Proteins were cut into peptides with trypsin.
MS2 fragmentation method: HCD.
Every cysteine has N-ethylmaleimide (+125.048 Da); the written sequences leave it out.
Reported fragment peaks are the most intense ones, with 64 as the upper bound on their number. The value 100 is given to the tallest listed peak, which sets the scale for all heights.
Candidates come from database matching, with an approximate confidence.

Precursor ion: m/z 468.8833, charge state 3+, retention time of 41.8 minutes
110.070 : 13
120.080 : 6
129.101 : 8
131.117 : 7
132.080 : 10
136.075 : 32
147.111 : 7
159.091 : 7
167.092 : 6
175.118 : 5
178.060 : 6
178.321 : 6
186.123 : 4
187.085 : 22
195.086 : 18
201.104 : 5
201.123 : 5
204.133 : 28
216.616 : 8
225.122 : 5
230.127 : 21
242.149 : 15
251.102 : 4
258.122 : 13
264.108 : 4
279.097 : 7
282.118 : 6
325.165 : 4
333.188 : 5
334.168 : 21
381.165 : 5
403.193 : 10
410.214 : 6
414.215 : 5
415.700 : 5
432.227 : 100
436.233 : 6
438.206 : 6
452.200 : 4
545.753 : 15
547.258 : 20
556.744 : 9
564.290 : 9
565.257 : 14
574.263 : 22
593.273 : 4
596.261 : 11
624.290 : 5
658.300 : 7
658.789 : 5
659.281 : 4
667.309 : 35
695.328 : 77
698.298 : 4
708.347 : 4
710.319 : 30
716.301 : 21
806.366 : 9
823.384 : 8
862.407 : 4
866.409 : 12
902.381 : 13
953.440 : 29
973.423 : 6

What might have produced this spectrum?
#1 AWGHSGVYDPMGK: confident, 99%

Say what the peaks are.
mz,ion
110.070,imm H
129.101,y1-H2O
136.075,imm Y
147.111,y1
159.091,imm W
167.092,GH-CO internal
186.123,y2-H2O
195.086,GH internal
204.133,y2
216.616,y4++
230.127,a2
251.102,YD-CO internal
258.122,b2
264.108,GHS-H2O internal
279.097,YD internal
282.118,GHS internal
381.165,WGH internal
414.215,y4-H2O
432.227,y4
452.200,b4
545.753,y10++
547.258,y5
565.257,y11-H2O++
574.263,y11++
596.261,b6
658.300,y12-H2O++
658.789,y12-NH3++
667.309,y12++
695.328,b7
710.319,y6
866.409,y8
953.440,y9
973.423,b9

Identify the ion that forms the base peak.
The peak at m/z 432.227 is assigned to y4, which represents the last 4 residues (PMGK), charge 1+.